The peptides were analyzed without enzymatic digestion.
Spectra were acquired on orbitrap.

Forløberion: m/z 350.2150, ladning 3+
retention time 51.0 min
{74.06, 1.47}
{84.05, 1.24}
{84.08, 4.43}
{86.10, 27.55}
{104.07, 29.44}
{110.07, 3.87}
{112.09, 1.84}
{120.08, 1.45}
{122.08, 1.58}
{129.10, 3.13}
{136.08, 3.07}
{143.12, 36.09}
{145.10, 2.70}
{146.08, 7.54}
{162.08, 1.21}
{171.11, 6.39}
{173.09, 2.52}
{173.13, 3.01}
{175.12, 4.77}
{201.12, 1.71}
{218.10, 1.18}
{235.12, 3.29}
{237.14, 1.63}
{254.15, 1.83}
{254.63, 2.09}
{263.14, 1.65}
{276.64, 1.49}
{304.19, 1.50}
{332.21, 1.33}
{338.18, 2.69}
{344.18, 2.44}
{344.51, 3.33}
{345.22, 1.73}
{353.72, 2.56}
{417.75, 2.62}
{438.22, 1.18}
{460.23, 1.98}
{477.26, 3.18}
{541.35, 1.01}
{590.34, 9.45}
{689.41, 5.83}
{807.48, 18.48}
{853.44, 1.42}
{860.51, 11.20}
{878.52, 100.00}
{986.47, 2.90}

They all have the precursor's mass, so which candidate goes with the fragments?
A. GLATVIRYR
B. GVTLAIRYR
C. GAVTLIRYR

A (GLATVIRYR). Ion types: b and y; matched: 7 for A, 3 for B and 3 for C.

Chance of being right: 99%
Annotation:
74.06: Imm-T
86.10: Imm-L/I
112.09: Imm-R-NH3
136.08: Imm-Y
143.12: a2
145.10: internal AT-CO
171.11: b2
173.09: internal AT
173.13: internal TV-CO
175.12: y1
201.12: internal TV
304.19: y4²⁺
338.18: y2
353.72: y5²⁺
477.26: y3-NH3
590.34: y4-NH3
689.41: y5-NH3
807.48: y6
860.51: y7-H2O
878.52: y7